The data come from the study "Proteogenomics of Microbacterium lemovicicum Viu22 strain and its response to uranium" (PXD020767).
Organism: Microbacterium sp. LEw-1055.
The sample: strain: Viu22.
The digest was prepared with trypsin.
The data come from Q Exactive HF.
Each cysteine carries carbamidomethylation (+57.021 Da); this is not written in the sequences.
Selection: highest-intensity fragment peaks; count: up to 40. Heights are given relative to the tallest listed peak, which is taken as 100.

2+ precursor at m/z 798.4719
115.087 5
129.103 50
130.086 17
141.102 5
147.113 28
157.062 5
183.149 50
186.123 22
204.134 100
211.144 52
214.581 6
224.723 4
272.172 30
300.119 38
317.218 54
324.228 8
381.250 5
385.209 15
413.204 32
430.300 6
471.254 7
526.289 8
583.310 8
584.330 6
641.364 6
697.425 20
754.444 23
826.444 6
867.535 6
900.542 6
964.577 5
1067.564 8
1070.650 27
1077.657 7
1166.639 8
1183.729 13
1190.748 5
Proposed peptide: SDPLLGLKENVIIGK (confident)
Modifications: none; Chemical formula: C72H126N18O22; Error: -0.1 ppm; Intensity explained: 83%; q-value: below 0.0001; Stretches of unproven order: S1-P3, K8-N10
Assignments:
129.10  y1-H2O
130.09  y1-NH3
147.11  y1
183.15  int. PL-CO
186.12  y2-H2O
204.13  y2
211.14  int. PL
300.12  b3
317.22  y3
324.23  int. PLL
381.25  int. PLLG
385.21  a4
413.20  b4
430.30  y4
471.25  int. KENV
526.29  b5
583.31  b6
754.44  y7-H2O
900.54  y8
1067.56  b10
1070.65  y10
1166.64  b11
1183.73  y11